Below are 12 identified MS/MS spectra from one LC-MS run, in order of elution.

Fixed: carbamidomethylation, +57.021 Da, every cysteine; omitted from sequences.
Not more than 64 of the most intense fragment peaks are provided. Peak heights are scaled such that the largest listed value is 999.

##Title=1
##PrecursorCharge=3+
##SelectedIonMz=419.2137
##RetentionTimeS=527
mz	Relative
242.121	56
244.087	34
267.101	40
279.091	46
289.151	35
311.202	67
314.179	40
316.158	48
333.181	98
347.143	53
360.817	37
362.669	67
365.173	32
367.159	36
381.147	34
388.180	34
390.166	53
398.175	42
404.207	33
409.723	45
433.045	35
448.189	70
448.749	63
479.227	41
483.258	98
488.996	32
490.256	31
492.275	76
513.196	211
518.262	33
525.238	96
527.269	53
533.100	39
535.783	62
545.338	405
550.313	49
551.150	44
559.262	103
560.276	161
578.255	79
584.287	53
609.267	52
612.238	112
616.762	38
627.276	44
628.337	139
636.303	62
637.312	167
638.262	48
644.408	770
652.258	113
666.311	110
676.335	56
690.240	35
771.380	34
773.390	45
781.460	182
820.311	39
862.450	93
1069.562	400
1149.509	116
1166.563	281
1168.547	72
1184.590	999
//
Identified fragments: {"316.158": "y3-NH3", "333.181": "y3", "347.143": "b7-H2O++", "483.258": "y9-NH3++", "545.338": "y5", "584.287": "y11-NH3++", "612.238": "b6", "644.408": "y6", "781.460": "y7", "1069.562": "y10", "1166.563": "y11-H2O", "1184.590": "y11"}
Leading candidate: ADSSNHVIVSAR
Conf.: highly likely, 90%
Could also be: none
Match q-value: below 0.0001; Source protein: Short chain dehydrogenase (PDIGIT_LOCUS2710, A0A9W4U8N1); Stretches of unproven order: S3-N5, I8-V9, S10-R12

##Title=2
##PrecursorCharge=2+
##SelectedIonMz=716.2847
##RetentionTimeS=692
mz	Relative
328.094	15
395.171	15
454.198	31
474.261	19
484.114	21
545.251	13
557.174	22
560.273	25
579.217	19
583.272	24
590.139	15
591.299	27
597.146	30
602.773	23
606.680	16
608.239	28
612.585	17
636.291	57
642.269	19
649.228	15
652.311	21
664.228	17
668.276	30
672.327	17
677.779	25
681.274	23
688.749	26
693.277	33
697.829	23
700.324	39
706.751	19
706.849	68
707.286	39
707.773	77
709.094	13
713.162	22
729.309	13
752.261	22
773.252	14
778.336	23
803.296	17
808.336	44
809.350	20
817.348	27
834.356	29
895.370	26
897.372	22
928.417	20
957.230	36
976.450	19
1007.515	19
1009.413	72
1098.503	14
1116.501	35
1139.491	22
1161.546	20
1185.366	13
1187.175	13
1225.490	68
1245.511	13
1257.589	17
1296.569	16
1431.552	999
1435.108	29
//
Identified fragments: {"636.291": "y6", "707.286": "parent-H2O++", "707.773": "parent-NH3++", "808.336": "y8", "895.370": "y9", "1009.413": "y10", "1225.490": "y12-H2O"}
Leading candidate: MGSFNSGDGTSDTR
Conf.: highly likely, 90%
Could also be: none
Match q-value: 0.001; Source protein: 1-phosphatidylinositol-4-phosphate 5-kinase (PDIGIT_LOCUS11575, A0A9W4UPJ3); Stretches of unproven order: M1-F4, G7-D8, G9-R14

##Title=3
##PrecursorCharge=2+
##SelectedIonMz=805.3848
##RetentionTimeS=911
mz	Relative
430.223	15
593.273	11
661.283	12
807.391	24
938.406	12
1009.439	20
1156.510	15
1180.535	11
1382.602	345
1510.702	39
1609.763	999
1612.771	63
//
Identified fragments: {"430.223": "y4", "661.283": "internal PEFASE", "938.406": "y8", "1009.439": "y9", "1156.510": "y10", "1180.535": "b10", "1382.602": "y12", "1510.702": "y13", "1609.763": "parent"}
Leading candidate: VKPEFASEEYPEGK
Conf.: highly likely, 90%
Could also be: none
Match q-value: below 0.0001; Source protein: 6-phosphogluconate dehydrogenase, decarboxylating (PDIGIT_LOCUS8259, A0A9W4XRT0); Stretches of unproven order: P3-E4, S7-Y10, P11-K14

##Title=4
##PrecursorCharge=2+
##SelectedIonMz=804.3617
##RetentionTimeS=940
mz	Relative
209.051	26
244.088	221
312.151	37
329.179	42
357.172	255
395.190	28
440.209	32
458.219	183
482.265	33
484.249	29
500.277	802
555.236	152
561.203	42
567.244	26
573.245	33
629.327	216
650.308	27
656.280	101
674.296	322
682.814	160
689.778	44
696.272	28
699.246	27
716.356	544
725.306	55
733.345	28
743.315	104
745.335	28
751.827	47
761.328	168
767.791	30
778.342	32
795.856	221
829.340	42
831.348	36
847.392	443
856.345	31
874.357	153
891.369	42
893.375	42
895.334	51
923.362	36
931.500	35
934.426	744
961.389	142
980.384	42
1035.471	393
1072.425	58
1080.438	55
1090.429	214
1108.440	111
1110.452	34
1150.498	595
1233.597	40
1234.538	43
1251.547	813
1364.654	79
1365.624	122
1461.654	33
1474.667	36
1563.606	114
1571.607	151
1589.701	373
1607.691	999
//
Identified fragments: {"244.088": "b2", "329.179": "a3", "357.172": "b3", "440.209": "b4-H2O", "458.219": "b4", "500.277": "y4", "555.236": "b5-H2O", "567.244": "y10-NH3++", "573.245": "b5", "629.327": "y5", "656.280": "b6-H2O", "674.296": "b6", "682.814": "y12++", "716.356": "y6", "743.315": "b7-H2O", "761.328": "b7", "795.856": "parent-NH3++", "847.392": "y7", "874.357": "b8-H2O", "934.426": "y8", "961.389": "b9-H2O", "1035.471": "y9", "1080.438": "a10", "1090.429": "b10-H2O", "1108.440": "b10", "1150.498": "y10", "1234.538": "y11-NH3", "1251.547": "y11", "1364.654": "y12", "1474.667": "y13-H2O"}
Leading candidate: DQITDTSMSEPQQK
Conf.: almost certain, 99%
Could also be: none
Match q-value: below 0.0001; Source protein: FCP1 homology domain-containing protein (PDIGIT_LOCUS10411, A0A9W4UJV2); Stretches of unproven order: D1-Q2, P11-K14

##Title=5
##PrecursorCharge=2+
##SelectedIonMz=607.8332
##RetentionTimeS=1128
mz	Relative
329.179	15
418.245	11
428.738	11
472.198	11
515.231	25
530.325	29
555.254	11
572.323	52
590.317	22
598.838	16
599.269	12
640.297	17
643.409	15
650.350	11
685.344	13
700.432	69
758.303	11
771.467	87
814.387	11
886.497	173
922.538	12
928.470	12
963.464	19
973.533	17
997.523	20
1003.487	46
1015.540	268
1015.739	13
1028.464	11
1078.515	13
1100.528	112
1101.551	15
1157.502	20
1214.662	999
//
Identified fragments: {"329.179": "b3", "530.325": "y4", "572.323": "y10++", "598.838": "parent-H2O++", "643.409": "y5", "685.344": "b7", "700.432": "y6", "771.467": "y7", "886.497": "y8", "997.523": "y9-H2O", "1015.540": "y9", "1214.662": "parent"}
Leading candidate: AKEDAGIIELR
Conf.: almost certain, 99%
Could also be: none
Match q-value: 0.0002; Source protein: PX domain-containing protein (PDIGIT_LOCUS7442, A0A9W4XMY0); Stretches of unproven order: I8-R11

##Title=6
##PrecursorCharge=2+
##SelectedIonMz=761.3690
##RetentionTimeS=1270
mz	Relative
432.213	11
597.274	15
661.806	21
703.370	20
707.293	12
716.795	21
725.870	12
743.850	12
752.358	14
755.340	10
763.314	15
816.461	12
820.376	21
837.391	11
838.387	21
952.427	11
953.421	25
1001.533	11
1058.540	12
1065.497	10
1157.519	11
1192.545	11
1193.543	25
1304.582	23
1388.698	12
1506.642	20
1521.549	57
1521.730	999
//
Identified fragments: {"661.806": "y11++", "725.870": "y12++", "752.358": "parent-H2O++", "820.376": "y7-NH3", "837.391": "y7", "952.427": "y8", "1065.497": "y9", "1157.519": "b10", "1304.582": "y11-H2O", "1521.730": "parent"}
Leading candidate: AKQELDEDDLAFK
Conf.: highly likely, 90%
Could also be: none
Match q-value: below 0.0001; Source protein: Uncharacterized protein (PDIGIT_LOCUS536, A0A9W4XGB7); Stretches of unproven order: Q3-E4, E7-L10, A11-K13

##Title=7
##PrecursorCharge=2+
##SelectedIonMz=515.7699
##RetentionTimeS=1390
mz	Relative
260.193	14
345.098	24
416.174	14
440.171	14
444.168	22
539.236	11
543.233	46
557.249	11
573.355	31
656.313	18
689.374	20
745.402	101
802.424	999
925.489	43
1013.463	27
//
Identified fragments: {"260.193": "y2", "440.171": "b5-H2O", "573.355": "y5", "745.402": "y7", "802.424": "y8"}
Leading candidate: DIGGDDVVIK
Conf.: highly likely, 90%
Could also be: none
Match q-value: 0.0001; Source protein: Succinate--CoA ligase [ADP-forming] subunit beta, mitochondrial (PDIGIT_LOCUS13543, A0A9W4UTC5); Stretches of unproven order: D1-I2, G4-D5, D6-V8, I9-K10

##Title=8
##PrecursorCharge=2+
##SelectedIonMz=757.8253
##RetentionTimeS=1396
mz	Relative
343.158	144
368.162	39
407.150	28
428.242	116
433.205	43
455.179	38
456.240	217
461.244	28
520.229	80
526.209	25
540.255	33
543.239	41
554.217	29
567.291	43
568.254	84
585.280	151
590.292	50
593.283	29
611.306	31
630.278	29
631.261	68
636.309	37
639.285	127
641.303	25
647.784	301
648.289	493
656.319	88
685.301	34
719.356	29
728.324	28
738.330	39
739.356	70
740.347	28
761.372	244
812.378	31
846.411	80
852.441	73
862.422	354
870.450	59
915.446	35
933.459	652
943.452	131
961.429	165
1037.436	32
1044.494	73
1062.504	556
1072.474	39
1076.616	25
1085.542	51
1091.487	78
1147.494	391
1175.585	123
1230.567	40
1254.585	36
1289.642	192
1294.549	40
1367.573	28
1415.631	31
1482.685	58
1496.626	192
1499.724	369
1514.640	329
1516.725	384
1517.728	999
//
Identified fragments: {"368.162": "b3", "461.244": "y3", "554.217": "b5", "590.292": "y4", "639.285": "y10-NH3++", "647.784": "y10++", "846.411": "y6", "961.429": "y7", "1072.474": "y8-H2O", "1147.494": "y9", "1294.549": "y10", "1514.640": "parent"}
Leading candidate: GYFGEDQQEQWK
Conf.: almost certain, 99%
Could also be: none
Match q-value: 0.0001; Source protein: S-formylglutathione hydrolase (PDIGIT_LOCUS8975, A0A9W4XWE6); Stretches of unproven order: G1-Y2, G4-E5, Q10-K12

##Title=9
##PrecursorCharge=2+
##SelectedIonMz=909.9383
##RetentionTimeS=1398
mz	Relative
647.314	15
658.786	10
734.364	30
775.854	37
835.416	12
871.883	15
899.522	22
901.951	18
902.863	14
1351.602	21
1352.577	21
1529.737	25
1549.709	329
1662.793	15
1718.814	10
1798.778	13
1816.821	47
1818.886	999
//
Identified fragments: {"734.364": "y8", "835.416": "y9", "1351.602": "y14", "1549.709": "y16", "1662.793": "y17", "1818.886": "parent"}
Leading candidate: VGIPTPMNSSTSPTSASGK
Conf.: highly likely, 90%
Could also be: none
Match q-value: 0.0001; Source protein: Protein phosphatase PP2A regulatory subunit B (PDIGIT_LOCUS4579, A0A9W4XK77); Stretches of unproven order: V1-G2, P4-T5, P6-S10, S12-K19

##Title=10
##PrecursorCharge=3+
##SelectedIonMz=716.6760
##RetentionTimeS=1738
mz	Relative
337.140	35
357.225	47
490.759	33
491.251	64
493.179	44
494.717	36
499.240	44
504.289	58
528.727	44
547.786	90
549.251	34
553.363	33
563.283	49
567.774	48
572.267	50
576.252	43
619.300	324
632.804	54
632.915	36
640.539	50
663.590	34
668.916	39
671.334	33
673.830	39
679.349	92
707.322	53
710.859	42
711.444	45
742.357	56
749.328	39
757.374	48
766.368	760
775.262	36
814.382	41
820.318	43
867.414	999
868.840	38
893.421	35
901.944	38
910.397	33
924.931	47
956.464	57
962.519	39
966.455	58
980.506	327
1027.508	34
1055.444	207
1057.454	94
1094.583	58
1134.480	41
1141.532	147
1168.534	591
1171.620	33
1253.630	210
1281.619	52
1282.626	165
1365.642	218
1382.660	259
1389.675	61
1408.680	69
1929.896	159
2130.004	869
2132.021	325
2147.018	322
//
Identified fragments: {"357.225": "y3-H2O", "490.759": "y8++", "576.252": "b10-NH3++", "619.300": "y5", "632.804": "b11-NH3++", "749.328": "y6-NH3", "766.368": "y6", "814.382": "b14-NH3++", "867.414": "y7", "956.464": "y16-H2O++", "980.506": "y8", "1055.444": "b9", "1168.534": "b10", "1281.619": "b11", "1365.642": "b12-NH3", "1382.660": "b12", "1408.680": "y12", "1929.896": "y16"}
Leading candidate: FAQQHQGEELLTFDETVR
Conf.: highly likely, 90%
Could also be: none
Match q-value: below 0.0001; Source protein: Phosphatidylserine decarboxylase proenzyme 2 (PSD2, A0A9W4XWJ3); Stretches of unproven order: F1-A2, Q3-Q6, G7-E9, D14-R18

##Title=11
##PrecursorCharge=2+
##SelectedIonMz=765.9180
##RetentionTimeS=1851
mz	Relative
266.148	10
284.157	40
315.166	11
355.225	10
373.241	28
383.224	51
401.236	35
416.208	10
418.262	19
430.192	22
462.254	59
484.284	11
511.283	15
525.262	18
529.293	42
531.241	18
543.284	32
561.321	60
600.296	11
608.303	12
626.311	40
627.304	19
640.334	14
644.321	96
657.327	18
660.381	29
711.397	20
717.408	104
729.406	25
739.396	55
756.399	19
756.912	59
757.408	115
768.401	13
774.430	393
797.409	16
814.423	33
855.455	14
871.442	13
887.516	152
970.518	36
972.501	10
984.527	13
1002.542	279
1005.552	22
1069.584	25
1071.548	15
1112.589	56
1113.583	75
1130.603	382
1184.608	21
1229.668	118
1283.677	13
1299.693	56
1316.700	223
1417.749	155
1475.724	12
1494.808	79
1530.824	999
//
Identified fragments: {"284.157": "b3-H2O", "315.166": "internal SVQ", "373.241": "a4", "383.224": "b4-H2O", "401.236": "b4", "430.192": "internal SVQD", "462.254": "y4", "511.283": "b5-H2O", "529.293": "b5", "561.321": "y5", "626.311": "b6-H2O", "644.321": "b6", "660.381": "y6", "717.408": "y7", "729.406": "a7", "739.396": "b7-H2O", "756.912": "parent-H2O++", "757.408": "b7", "774.430": "y8", "814.423": "b8", "871.442": "b9", "887.516": "y9", "970.518": "b10", "984.527": "y10-H2O", "1002.542": "y10", "1069.584": "b11", "1112.589": "y11-H2O", "1113.583": "y11-NH3", "1130.603": "y11", "1184.608": "b12", "1229.668": "y12", "1283.677": "b13", "1316.700": "y13", "1417.749": "y14", "1530.824": "parent"}
Leading candidate: ITSVQDLGGVVDVTK
Conf.: almost certain, 99%
Could also be: none
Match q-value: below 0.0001; Source protein: ATP synthase subunit 4 (PDIGIT_LOCUS2311, A0A9W4U6J1); Stretches of unproven order: T14-K15

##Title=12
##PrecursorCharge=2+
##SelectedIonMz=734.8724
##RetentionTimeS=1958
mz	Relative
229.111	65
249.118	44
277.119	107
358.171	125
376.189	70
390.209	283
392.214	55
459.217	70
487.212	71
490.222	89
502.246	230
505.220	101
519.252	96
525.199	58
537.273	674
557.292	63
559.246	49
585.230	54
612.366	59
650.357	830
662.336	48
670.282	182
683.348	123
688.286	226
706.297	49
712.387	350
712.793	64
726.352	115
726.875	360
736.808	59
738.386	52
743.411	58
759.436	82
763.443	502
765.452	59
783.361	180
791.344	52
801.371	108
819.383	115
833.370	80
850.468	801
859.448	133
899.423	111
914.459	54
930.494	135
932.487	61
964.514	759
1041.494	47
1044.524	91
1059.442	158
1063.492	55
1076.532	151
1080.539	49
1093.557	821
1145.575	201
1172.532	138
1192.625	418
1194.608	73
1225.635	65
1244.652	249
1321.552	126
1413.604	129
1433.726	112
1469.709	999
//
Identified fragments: {"249.118": "a2", "277.119": "b2", "358.171": "b3-H2O", "376.189": "b3", "390.209": "y3", "487.212": "b4-H2O", "505.220": "b4", "537.273": "y4", "650.357": "y5", "688.286": "b6-H2O", "706.297": "b6", "726.352": "parent-NH3++", "763.443": "y6", "801.371": "b7-H2O", "819.383": "b7", "850.468": "y7", "914.459": "b8-H2O", "932.487": "b8", "964.514": "y8", "1076.532": "y9-NH3", "1093.557": "y9", "1192.625": "y10"}
Leading candidate: EFVENSLLFSQR
Conf.: almost certain, 99%
Could also be: none
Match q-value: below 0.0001; Source protein: Argininosuccinate synthase (PDIGIT_LOCUS4742, A0A9W4U9A5); Stretches of unproven order: E1-F2, S10-R12

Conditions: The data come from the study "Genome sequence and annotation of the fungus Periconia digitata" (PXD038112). The sample is from Periconia digitata. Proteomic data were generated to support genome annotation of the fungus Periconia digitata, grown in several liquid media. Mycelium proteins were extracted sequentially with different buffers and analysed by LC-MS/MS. Sample conditions: strain: Y3 (CNCM I-4278); material: mycelium. The proteins had been digested by trypsin. Measured on timsTOF Pro.